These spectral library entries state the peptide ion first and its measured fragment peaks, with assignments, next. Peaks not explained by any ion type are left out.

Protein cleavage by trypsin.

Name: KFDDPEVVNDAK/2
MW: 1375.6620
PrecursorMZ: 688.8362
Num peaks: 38
101.106 7 a1
120.081 8 imm(F)
129.102 96 y1-H2O
147.113 21 y1
201.124 2 y2-NH3
214.119 2 int. VN
218.150 38 y2
227.103 7 int. PE
248.177 2 a2
263.105 2 int. FD
276.172 9 b2
326.171 10 int. PEV
333.177 11 y3
342.132 2 int. DPE
391.198 12 b3
425.240 5 int. PEVV
430.195 4 y4-NH3
447.219 22 y4
489.196 7 b4-NH3
506.225 46 b4
546.287 20 y5
645.355 11 y6
654.304 15 int. PEVVND
732.317 12 b6
774.405 5 y7
803.391 6 a7
813.383 4 b7-H2O
831.389 24 b7
854.428 7 y8-NH3
871.450 100 y8
930.454 14 b8
986.480 15 y9
1044.494 5 b9
1101.501 31 y10
1159.526 19 b10
1230.575 7 b11
1248.574 31 y11
1376.666 78 p
Estimated confidence: near certain, 99%

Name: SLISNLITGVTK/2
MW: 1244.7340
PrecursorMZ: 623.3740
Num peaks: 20
147.113 4 y1
173.128 85 a2
201.123 62 b2
230.150 3 y2-H2O
248.161 15 y2
258.145 2 int. TGV
297.155 2 int. ISN-H2O
315.169 14 int. ISN
347.230 3 y3
383.226 4 b4-H2O
404.247 17 y4
428.252 7 int. LISN
505.299 34 y5
618.382 33 y6
628.365 4 b6
731.466 18 y7
845.507 27 y8
932.542 100 y9
1028.604 4 y10-NH3
1045.625 38 y10
Estimated confidence: near certain, 99%

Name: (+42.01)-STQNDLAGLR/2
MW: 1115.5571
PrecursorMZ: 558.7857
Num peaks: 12
175.119 30 y1
270.191 7 y2-H2O
288.203 10 y2
345.224 20 y3
416.263 25 y4
529.347 27 y5
644.373 27 y6
741.391 10 y7-NH3
758.422 100 y7
868.462 7 y8-H2O
869.448 23 y8-NH3
886.477 16 y8
Estimated confidence: near certain, 99%

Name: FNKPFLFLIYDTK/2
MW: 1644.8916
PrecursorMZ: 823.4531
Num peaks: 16
120.081 46 imm(F)
129.101 100 y1-H2O
136.076 12 imm(Y)
248.163 25 y2
262.122 16 b2
363.188 7 y3
526.252 17 y4
639.328 22 y5
752.421 12 y6
894.502 6 b7
899.488 15 y7
1012.568 9 y8
1159.652 9 y9
1238.690 7 y10-H2O
1256.693 80 y10
1384.792 10 y11
Estimated confidence: near certain, 99%